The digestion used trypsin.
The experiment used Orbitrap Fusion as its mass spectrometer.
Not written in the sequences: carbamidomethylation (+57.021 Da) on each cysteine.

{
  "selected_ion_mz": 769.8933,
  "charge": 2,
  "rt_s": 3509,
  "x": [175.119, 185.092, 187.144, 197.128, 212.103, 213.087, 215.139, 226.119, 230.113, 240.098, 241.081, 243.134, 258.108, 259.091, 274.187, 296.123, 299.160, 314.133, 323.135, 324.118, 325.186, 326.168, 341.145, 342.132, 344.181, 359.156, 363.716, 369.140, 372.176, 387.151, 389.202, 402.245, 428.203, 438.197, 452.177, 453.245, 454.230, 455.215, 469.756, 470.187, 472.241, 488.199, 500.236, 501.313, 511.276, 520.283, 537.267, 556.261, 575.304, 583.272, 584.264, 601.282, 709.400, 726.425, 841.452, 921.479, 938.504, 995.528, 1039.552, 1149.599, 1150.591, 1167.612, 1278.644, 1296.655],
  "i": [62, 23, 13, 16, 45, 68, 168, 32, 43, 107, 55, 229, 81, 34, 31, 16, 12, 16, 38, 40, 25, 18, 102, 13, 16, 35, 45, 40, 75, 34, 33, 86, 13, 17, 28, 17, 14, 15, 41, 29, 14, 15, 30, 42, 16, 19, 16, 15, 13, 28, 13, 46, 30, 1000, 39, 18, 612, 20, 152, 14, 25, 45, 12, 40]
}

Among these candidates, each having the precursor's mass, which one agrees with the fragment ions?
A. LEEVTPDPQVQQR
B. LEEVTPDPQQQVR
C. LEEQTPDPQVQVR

Candidate C, LEEQTPDPQVQVR. Tally of matched b and y ions: 5 for A, 7 for B and 17 for C.

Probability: 99%
Fragment assignments: 175.119 (y1) | 185.092 (int PD-CO) | 212.103 (int QT-H2O) | 213.087 (int PD) | 215.139 (a2) | 226.119 (int PQ) | 230.113 (int QT) | 240.098 (int EQ-H2O) | 241.081 (int EE-H2O) | 243.134 (b2) | 258.108 (int EQ) | 259.091 (int EE) | 274.187 (y2) | 296.123 (int TPD-H2O) | 314.133 (int TPD) | 325.186 (int PQV) | 341.145 (int DPQ) | 344.181 (a3) | 359.156 (int EQT) | 363.716 (y6++) | 369.140 (int EEQ-H2O) | 372.176 (b3) | 387.151 (int EEQ) | 402.245 (y3) | 438.197 (int PDPQ) | 453.245 (int PQVQ) | 469.756 (y8++) | 472.241 (a4) | 488.199 (int EEQT) | 500.236 (b4) | 501.313 (y4) | 511.276 (y9-H2O++) | 520.283 (y9++) | 537.267 (int PDPQV) | 575.304 (y10-H2O++) | 583.272 (b5-H2O) | 601.282 (b5) | 709.400 (y6-NH3) | 726.425 (y6) | 841.452 (y7) | 921.479 (y8-NH3) | 938.504 (y8) | 1039.552 (y9) | 1149.599 (y10-H2O) | 1150.591 (y10-NH3) | 1167.612 (y10) | 1278.644 (y11-H2O) | 1296.655 (y11)